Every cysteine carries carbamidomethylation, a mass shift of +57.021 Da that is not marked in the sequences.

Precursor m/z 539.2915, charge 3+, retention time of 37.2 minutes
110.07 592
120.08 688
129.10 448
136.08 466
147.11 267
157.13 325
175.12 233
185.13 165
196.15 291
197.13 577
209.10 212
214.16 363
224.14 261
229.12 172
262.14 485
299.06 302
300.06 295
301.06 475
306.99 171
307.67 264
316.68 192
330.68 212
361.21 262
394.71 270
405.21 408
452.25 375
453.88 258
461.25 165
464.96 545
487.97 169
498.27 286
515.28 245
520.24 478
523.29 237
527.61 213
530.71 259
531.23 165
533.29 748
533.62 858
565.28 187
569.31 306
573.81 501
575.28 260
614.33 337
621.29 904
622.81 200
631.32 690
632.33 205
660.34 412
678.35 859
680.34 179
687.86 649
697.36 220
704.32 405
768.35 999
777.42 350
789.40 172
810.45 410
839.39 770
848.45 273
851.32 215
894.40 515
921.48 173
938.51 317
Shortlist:
#1 QLIDAHQLQAHVDK: 0.99
Precursor mass error: +3.0 ppm
Explained intensity: 44%
Backbone bonds with an ion: 11 of 13
Neutral mass: 1614.853 Da
Assignments: 533.62 precursor-NH3+++, 533.29 precursor-H2O+++, 631.32 y11++, 687.86 y12++, 110.07 H immonium, 573.81 y10++, 262.14 y2, 129.10 y1-H2O, 660.34 b6-H2O, 810.45 y7, 452.25 b4-H2O, 214.16 a2, 938.51 y8, 569.31 y5, 498.27 y4, 394.71 b7-H2O++, 147.11 y1, 361.21 y3, 224.14 b2-H2O, 515.28 b9-H2O++, 523.29 b5-H2O, 697.36 y6, 330.68 b6-H2O++, 209.10 AH internal, 622.81 y11-NH3++, 680.34 y6-NH3, 921.48 y8-NH3, 789.40 b7-NH3, 229.12 ID internal

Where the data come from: Sample origin: Homo sapiens. The fragmentation method was HCD.